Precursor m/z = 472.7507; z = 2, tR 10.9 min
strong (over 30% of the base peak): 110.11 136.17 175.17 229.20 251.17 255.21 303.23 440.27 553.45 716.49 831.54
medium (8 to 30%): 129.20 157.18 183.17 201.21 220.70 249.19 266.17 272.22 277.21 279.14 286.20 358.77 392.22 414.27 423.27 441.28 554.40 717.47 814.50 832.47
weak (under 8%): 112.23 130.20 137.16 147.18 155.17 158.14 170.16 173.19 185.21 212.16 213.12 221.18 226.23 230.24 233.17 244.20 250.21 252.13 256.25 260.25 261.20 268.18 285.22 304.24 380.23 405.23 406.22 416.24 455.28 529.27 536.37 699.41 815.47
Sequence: IDYLHQR (confidence 0.99)
Backbone bonds with an ion: 6 of 6
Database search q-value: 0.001
Protein's organism: Apis mellifera
Residues the ladder does not order: none
Matched peaks:
  110.11 imm(H)
  136.17 imm(Y)
  157.18 y1-H2O
  175.17 y1
  201.21 a2
  229.20 b2
  277.21 y4 2+
  285.22 y2-H2O
  286.20 y2-NH3
  303.23 y2
  358.77 y5 2+
  392.22 b3
  416.24 y6 2+
  423.27 y3-NH3
  440.27 y3
  441.28 y3 isotope
  536.37 y4-NH3
  553.45 y4
  554.40 y4 isotope
  699.41 y5-NH3
  716.49 y5
  717.47 y5 isotope
  814.50 y6-NH3
  815.47 y6-NH3 isotope
  831.54 y6
  832.47 y6 isotope

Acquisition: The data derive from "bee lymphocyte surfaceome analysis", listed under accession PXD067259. The sample was sourced from Apis mellifera. Experimental condition: material: hemocytes; extract: cell-surface tryptic shaving peptides. Digestion: trypsin. Fragmentation by HCD; spectra measured on Orbitrap Exploris 240. Fragments were measured at unit resolution, so match them within 0.5 m/z.